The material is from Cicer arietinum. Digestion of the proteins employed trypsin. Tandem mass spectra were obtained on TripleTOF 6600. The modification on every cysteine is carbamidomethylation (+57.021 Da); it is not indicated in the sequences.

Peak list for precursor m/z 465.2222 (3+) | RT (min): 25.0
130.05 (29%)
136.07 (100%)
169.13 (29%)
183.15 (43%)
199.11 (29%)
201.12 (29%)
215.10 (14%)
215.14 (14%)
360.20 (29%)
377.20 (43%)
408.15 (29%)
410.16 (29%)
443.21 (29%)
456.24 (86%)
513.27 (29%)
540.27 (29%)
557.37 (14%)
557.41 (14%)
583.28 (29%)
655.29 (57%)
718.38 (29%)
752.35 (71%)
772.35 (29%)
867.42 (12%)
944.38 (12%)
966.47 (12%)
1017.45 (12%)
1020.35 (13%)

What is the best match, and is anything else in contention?
LTYYTPDYETK, probability 99%

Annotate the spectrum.
136.07 → imm. Y
215.14 → b2
360.20 → b3-H2O
377.20 → y3
408.15 → DYE internal
540.27 → y4
655.29 → y5
752.35 → y6
1017.45 → b8

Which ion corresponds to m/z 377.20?
m/z 377.20: y3, the last 3 residues (ETK), charge 1+.

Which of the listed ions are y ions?
y3, y4, y5 and y6.

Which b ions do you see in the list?
b2 and b8.

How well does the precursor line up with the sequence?
Compared with the calculated m/z (465.2222), the error amounts to -0.1 ppm.